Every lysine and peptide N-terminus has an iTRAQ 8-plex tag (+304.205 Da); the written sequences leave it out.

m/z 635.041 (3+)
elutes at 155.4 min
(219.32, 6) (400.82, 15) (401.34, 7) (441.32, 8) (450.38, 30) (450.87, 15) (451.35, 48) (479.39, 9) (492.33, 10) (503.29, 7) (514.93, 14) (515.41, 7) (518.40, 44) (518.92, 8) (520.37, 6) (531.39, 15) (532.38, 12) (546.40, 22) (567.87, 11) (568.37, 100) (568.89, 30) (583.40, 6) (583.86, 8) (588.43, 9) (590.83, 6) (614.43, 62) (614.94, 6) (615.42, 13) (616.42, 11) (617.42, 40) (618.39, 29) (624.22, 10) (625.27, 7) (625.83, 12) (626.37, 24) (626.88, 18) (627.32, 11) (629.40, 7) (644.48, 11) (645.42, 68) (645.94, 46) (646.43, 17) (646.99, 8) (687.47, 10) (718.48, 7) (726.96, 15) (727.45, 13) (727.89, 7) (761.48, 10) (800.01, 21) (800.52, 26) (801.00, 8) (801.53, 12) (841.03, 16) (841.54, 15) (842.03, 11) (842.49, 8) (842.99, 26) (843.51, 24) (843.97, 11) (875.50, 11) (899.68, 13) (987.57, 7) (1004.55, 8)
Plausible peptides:
1) ALVVLVENFYK (fairly confident, 90%)
Modified residues: only the fixed ones
Molecular formula: C77[13C]14H147N19[15N]2O22
Calculated mass: 1902.1440 Da
Share of listed intensity explained: 31%
Cleavages seen: 8 of 10
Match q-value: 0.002
Source protein: Protein S100-A16 (S100a16, A6J6N9)
Species: Rattus norvegicus
Residues whose order the peaks leave open: A1-V3
Explained peaks: 645.42 b9++; 614.43 y2; 451.35 y1; 450.38 b6++; 800.52 b5; 400.82 b5++; 726.96 b10++; 514.93 b7++; 899.68 b6; 875.50 y4; 687.47 b4; 761.48 y3; 588.43 b3; 441.32 b6-H2O++; 1004.55 y5; 987.57 y5-NH3

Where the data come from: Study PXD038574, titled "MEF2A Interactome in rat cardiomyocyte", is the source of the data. Source organism: Rattus norvegicus. The sample: strain: Sprague Dawley; material: primary neonatal cardiomyocytes; treatment: anti-Flag immunoprecipitation; medium: DMEM/F12 with 10% fetal bovine serum; mixed conditions: 3 Flag-MEF2A transfected and 3 non-transfected control IPs. The proteins underwent trypsin digestion. These are CID spectra acquired on Orbitrap Fusion. Fragments were measured at unit resolution, so match them within 0.5 m/z.